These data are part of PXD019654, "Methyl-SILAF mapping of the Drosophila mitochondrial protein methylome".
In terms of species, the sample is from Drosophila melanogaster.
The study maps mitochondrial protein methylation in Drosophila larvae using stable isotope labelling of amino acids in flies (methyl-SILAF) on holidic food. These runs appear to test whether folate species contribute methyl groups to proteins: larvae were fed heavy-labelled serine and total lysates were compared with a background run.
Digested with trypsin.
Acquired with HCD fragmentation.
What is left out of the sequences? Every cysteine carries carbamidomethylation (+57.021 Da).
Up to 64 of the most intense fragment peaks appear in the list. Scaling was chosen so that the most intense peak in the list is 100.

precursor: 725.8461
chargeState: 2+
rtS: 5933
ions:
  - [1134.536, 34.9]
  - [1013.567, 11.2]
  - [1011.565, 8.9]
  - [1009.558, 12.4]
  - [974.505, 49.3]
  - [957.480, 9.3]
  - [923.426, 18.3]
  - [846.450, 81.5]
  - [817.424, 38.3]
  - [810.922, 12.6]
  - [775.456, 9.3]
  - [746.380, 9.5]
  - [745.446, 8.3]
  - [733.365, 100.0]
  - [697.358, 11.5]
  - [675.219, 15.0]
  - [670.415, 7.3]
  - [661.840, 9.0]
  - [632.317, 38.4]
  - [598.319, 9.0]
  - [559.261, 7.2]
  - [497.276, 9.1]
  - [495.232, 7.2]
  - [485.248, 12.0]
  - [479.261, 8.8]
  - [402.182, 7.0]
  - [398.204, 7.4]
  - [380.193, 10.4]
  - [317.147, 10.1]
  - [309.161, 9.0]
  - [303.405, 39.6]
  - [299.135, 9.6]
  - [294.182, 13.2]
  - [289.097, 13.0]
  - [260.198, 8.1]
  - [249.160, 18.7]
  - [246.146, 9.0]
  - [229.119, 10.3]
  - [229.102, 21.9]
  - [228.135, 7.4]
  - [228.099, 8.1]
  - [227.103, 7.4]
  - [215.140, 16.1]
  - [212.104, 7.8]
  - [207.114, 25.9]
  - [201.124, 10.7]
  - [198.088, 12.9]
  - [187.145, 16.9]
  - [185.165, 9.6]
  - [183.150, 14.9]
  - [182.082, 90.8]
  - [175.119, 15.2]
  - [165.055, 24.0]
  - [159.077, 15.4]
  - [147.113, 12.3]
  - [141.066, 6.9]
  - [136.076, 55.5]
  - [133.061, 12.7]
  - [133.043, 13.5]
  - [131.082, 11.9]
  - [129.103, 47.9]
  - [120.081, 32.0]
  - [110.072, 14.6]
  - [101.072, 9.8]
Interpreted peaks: 175.12 = y(1), 485.25 = y(4), 632.32 = y(5), 733.37 = y(6), 846.45 = y(7), 974.51 = y(8), 1134.54 = y(9), 159.08 = b(2), 317.15 = b(4), 957.48 = y(8)-NH3, 559.26 = y(9)-NH3²⁺, 141.07 = b(2)-H2O, 198.09 = b(3)-H2O, 299.14 = b(4)-H2O, 131.08 = a(2), 402.18 = int CQL, 101.07 = Imm-Q, 120.08 = Imm-F, 133.04 = Imm-C(cam)
Leading candidate: ASGTCQLTFD[Dehydrated]NVR [fairly confident]
Mods: dehydration on D10
Precursor error: +7.3 ppm
Share of listed intensity explained: 39%
Cleavages seen: 8 of 12